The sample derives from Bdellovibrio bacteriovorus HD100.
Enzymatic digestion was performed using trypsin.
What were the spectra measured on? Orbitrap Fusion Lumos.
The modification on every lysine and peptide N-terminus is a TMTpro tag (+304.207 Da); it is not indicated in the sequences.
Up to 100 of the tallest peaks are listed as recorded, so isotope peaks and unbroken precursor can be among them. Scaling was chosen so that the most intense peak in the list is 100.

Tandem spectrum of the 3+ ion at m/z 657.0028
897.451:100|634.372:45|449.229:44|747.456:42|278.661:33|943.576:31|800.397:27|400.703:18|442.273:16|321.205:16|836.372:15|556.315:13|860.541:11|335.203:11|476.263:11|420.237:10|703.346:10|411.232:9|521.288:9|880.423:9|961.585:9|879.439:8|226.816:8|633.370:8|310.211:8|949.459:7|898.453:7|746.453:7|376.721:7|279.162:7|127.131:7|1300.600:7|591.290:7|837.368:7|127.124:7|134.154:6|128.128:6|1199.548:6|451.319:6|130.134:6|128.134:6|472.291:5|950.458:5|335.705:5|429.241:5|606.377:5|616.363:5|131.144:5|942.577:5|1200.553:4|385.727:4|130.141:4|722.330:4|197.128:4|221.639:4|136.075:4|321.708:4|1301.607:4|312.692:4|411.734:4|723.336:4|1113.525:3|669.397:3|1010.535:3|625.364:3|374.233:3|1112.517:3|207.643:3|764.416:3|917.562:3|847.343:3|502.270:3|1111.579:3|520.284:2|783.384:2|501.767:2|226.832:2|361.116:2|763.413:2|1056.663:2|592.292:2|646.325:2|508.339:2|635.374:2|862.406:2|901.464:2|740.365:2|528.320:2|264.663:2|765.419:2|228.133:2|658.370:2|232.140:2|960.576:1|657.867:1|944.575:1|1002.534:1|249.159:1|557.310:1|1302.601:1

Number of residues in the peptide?
Length: 14 residues.

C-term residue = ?
R, that is, arginine.

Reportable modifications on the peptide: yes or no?
No, there is none to report.

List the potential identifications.
HNITSYINMDMIGR [0.99]

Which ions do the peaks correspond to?
278.66 is b2++; 442.27 is b1; 836.37 is y7; 556.32 is b2; 335.20 is b3++; 476.26 is y4; 420.24 is b5-H2O++; 949.46 is y8; 376.72 is b4-H2O++; 279.16 is b2++ 13C; 127.13 is reporter ion; 1300.60 is y11; 591.29 is y5; 127.12 is reporter ion; 134.15 is reporter ion; 128.13 is reporter ion; 1199.55 is y10; 130.13 is reporter ion; 128.13 is reporter ion; 950.46 is y8 13C; 335.71 is b3++ 13C; 429.24 is b5++; 131.14 is reporter ion; 1200.55 is y10 13C; 385.73 is b4++; 130.14 is reporter ion; 722.33 is y6; 221.64 is b1++; 136.08 is immonium Y; 1301.61 is y11 13C; 723.34 is y6 13C; 1113.53 is y9 13C; 669.40 is b3; 1112.52 is y9; 502.27 is b6-H2O++ 13C; 501.77 is b6-H2O++; 361.12 is NMD internal; 592.29 is y5 13C; 528.32 is a2; 232.14 is y2; 1002.53 is b6-H2O; 1302.60 is y11 13C2
Likely co-fragmented peptide: ESILLTIPPGSQAGQR (3+), giving 521.29 is b2; 634.37 is b3; 646.33 is y6; 703.35 is y7; 747.46 is b4; 800.40 is y8; 860.54 is b5; 897.45 is y9; 961.59 is b6; 1010.54 is y10; 1111.58 is y11